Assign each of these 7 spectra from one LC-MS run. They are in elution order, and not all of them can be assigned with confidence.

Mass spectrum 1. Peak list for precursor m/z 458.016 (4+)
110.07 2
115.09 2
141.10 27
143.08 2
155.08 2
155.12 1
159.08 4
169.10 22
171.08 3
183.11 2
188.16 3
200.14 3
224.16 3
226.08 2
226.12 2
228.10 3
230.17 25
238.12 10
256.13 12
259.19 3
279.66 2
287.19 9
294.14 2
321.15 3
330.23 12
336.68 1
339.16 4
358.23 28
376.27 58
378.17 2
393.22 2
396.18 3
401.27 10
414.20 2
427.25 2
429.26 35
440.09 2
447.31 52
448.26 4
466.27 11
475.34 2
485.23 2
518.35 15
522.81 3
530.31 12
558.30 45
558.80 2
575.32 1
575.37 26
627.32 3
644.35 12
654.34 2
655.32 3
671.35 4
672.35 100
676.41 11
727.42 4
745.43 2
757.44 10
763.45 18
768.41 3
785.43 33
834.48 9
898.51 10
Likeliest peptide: [+229.1629]-GAAQ[+0.9840]NIIPASTGAAK[+229.1629], 99%
Peak assignments:
672.35  b5
376.27  y1
447.31  y2
558.30  b4
429.26  b3
785.43  b6
358.23  b2
141.10  int. PA-CO
575.37  y4
230.17  cleaved tag
169.10  int. PA
763.45  y6
518.35  y3
256.13  int. PAS
530.31  a4
644.35  a5
330.23  a2
466.27  y8++
676.41  y5
898.51  b7
238.12  int. PAS-H2O
401.27  a3
757.44  a6
287.19  b1
834.48  y7
159.08  int. AS
224.16  y2++
768.41  b6-NH3
522.81  y9++
655.32  b5-NH3
259.19  a1
115.09  int. AA-CO
485.23  int. PASTGA
654.34  b5-H2O
143.08  int. AA
414.20  int. PASTG
745.43  y6-H2O

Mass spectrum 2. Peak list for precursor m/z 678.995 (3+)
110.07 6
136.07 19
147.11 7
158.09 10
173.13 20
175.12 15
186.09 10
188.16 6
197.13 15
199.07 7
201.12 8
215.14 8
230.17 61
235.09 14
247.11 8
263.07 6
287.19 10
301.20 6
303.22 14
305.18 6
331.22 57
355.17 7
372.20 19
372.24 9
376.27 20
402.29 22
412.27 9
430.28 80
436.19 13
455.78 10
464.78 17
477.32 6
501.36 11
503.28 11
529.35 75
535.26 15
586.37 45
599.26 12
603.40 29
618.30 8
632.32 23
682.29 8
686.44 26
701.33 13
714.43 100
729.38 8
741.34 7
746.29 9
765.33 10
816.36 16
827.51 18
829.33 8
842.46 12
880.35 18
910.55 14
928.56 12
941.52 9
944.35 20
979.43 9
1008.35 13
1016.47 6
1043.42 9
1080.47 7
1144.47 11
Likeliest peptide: [+229.1629]-TVVGQITVDMM[+31.9898]YGGM[+15.9949]R, 50% or [+229.1629]-TVVGQITVDM[+31.9898]MYGGM[+15.9949]R, 40%
The doubt is over which residue is modified.
Peak assignments under the best match:
714.43  b5
430.28  b2
529.35  b3
230.17  cleaved tag
331.22  b1
586.37  b4
686.44  a5
402.29  a2
173.13  int. TV-CO
944.35  y8-CH4SO
372.20  y4-CH4SO
136.07  immonium Y
827.51  b6
175.12  y1
535.26  y5-CH4SO
197.13  int. IT-H2O
910.55  b7-H2O
303.22  a1
436.19  y4
1008.35  y8
928.56  b7
599.26  y5
501.36  a3
1144.47  y10-CH4SO
186.09  int. GQ
158.09  y1-NH3
1043.42  y9-CH4SO
412.27  b2-H2O
201.12  int. TV
829.33  y7-CH4SO
215.14  int. IT

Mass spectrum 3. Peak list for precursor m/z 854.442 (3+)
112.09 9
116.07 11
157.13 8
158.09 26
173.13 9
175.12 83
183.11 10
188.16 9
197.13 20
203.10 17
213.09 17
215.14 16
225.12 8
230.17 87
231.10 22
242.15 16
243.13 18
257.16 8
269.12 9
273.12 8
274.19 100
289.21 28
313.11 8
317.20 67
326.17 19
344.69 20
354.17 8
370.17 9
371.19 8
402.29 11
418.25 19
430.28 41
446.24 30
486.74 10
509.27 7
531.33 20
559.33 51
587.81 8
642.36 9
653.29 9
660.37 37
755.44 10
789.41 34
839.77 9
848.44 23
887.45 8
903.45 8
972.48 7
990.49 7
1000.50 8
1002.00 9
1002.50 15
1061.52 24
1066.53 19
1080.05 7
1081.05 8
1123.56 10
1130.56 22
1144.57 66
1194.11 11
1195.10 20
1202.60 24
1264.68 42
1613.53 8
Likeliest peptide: [+229.1629]-SLETENSALQLQ[+0.9840]VTEREEVR, 55% or [+229.1629]-SLETENSALQ[+0.9840]LQVTEREEVR, 40%
The doubt is over which residue is modified.
Peak assignments under the best match:
274.19  y2
230.17  cleaved tag
175.12  y1
317.20  b1
1144.57  b18++
559.33  b3
660.37  b4
789.41  b5
289.21  a1
158.09  y1-NH3
1061.52  b8
848.44  p-H2O+++
231.10  int. ET
344.69  y5++
531.33  a3
1066.53  y18++
243.13  int. LE
213.09  int. ET-H2O
203.10  int. ET-CO
242.15  int. LQ
215.14  int. LE-CO
1002.50  y17++ iso1
402.29  a2
1194.11  b19++
112.09  immonium R-NH3
642.36  b4-H2O
1002.00  y17++
371.19  int. QLQ[+0.9840]
273.12  int. NSA
1000.50  y8-NH3
257.16  y2-NH3
225.12  int. LE-H2O
903.45  b6
990.49  b7
1080.05  b17++
509.27  y8++
972.48  b7-H2O

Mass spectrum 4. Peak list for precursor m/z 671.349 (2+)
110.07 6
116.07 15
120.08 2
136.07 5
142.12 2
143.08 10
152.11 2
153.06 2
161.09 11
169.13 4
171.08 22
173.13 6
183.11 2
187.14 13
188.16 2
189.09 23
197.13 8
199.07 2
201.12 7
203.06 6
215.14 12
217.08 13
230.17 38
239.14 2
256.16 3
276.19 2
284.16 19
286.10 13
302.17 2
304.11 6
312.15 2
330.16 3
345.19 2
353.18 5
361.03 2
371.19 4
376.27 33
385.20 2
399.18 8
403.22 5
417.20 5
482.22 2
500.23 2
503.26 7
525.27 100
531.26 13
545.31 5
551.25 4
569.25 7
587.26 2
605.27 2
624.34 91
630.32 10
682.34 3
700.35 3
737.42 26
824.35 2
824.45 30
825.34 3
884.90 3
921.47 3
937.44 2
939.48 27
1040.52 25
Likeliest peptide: STLTDSLVC[+45.9877]K[+229.1629], 99%
Peak assignments:
525.27  y2
624.34  y3
230.17  cleaved tag
376.27  y1
824.45  y5
939.48  y6
737.42  y4
1040.52  y7
189.09  b2
171.08  b2-H2O
284.16  b3-H2O
187.14  int. TL-CO
217.08  int. TD
286.10  int. TDS-H2O
215.14  int. TL
161.09  a2
197.13  int. TL-H2O
201.12  int. SL
203.06  int. DS
173.13  int. SL-CO
304.11  int. TDS
417.20  int. LTDS
403.22  b4
330.16  int. LTD
921.47  y6-H2O
700.35  b7-H2O
385.20  b4-H2O
605.27  b6
302.17  b3
199.07  int. TD-H2O
500.23  b5-H2O
183.11  int. SL-H2O
312.15  int. LTD-H2O
587.26  b6-H2O

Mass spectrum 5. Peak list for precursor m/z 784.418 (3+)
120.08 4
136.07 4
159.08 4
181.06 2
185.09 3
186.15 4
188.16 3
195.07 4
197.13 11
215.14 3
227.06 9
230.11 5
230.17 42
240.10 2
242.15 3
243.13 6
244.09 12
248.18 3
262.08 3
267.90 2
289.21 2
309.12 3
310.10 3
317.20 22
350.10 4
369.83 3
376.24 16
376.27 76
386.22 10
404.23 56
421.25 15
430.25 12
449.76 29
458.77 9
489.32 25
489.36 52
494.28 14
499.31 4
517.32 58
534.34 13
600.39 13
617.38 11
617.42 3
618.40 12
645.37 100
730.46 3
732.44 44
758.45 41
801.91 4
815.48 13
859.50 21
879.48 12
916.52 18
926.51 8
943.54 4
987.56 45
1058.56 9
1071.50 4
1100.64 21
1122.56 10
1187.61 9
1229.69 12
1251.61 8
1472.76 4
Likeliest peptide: [+229.1629]-SSIQITGALEDQM[+15.9949]NQ[+0.9840]LK[+229.1629], 70% or [+229.1629]-SSIQITGALEDQM[+15.9949]N[+0.9840]QLK[+229.1629], 25%
The doubt is over which residue is modified.
Peak assignments under the best match:
645.37  b4
376.27  y1
517.32  b3
404.23  b2
489.36  y2
987.56  b8
732.44  y4
230.17  cleaved tag
758.45  b5
489.32  a3
317.20  b1
1100.64  b9
859.50  b6
916.52  b7
376.24  a2
600.39  y3-H2O
815.48  y5-CH4SO
244.09  int. DQ
1229.69  b10
618.40  y3
879.48  y5
197.13  int. IT-H2O
617.38  a4
1122.56  y7
386.22  b2-H2O
1058.56  y7-CH4SO
1187.61  y8-CH4SO
1251.61  y8
243.13  int. LE
230.11  int. TGA
1472.76  b12
159.08  int. TG
499.31  b3-H2O
943.54  y6-CH4SO
215.14  int. IT
730.46  a5
242.15  int. IQ
262.08  int. M[+15.9949]N
289.21  a1

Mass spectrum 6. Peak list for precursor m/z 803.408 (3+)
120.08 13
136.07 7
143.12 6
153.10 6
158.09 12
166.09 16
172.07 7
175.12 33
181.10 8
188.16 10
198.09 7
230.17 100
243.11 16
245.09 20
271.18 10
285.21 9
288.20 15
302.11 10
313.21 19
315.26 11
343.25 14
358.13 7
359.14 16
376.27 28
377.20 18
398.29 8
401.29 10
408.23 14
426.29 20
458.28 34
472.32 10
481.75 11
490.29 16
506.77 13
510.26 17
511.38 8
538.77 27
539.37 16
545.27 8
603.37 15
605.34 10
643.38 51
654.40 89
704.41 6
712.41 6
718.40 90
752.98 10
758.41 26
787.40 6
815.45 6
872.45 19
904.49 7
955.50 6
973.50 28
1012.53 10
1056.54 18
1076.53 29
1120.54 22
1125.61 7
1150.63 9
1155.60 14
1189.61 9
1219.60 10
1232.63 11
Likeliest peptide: [+229.1629]-M[+31.9898]LLDPMGGIVM[+15.9949]TNDGNAILR, 55% or [+229.1629]-MLLDPM[+31.9898]GGIVM[+15.9949]TNDGNAILR, 30%
The doubt is over which residue is modified.
Peak assignments under the best match:
230.17  cleaved tag
643.38  y6
175.12  y1
1076.53  b8
973.50  y9
758.41  y7
1120.54  y10
872.45  y8
1056.54  y10-CH4SO
243.11  int. GNA
288.20  y2
1155.60  y11-CH4SO
158.09  y1-NH3
401.29  y3
472.32  y4
1219.60  y11
271.18  y2-NH3
1189.61  b9
358.13  int. DGNA

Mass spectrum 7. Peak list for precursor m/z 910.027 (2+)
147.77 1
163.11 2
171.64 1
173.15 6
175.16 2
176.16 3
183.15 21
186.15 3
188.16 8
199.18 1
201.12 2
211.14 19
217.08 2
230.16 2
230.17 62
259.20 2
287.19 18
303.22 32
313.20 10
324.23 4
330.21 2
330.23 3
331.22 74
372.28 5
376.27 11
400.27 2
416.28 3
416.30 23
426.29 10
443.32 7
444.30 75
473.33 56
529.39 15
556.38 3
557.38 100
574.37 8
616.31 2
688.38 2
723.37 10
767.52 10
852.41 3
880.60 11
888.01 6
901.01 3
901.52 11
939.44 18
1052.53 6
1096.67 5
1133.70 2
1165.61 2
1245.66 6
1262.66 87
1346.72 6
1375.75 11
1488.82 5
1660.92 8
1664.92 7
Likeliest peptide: [+229.1629]-TIIPLISQ[+0.9840]C[+45.9877]TPK[+229.1629], 99%
Peak assignments:
557.38  b3
1262.66  y9
444.30  b2
331.22  b1
230.17  cleaved tag
473.33  y2
303.22  a1
416.30  a2
183.15  int. IP-CO
211.14  int. IP
939.44  y6
529.39  a3
901.52  p-NH3++
376.27  y1
880.60  b6
1375.75  y10
426.29  b2-H2O
723.37  y4
767.52  b5
574.37  y3
1052.53  y7
1245.66  b9
1346.72  b10
1096.67  b8
1488.82  y11
324.23  int. IIP
852.41  y5
901.01  p-H2O++
1165.61  y8
688.38  y10++
217.08  int. SQ[+0.9840]
201.12  int. IS

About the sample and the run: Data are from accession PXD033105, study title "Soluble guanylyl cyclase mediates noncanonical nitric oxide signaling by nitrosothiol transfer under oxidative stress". The study covers Mus musculus and Rattus norvegicus. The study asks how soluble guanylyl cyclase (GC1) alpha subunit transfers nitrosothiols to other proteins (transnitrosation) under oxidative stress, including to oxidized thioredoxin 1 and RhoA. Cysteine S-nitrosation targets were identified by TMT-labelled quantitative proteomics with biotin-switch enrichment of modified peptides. Proteins were proteolysed with trypsin. Data were collected on Q Exactive HF.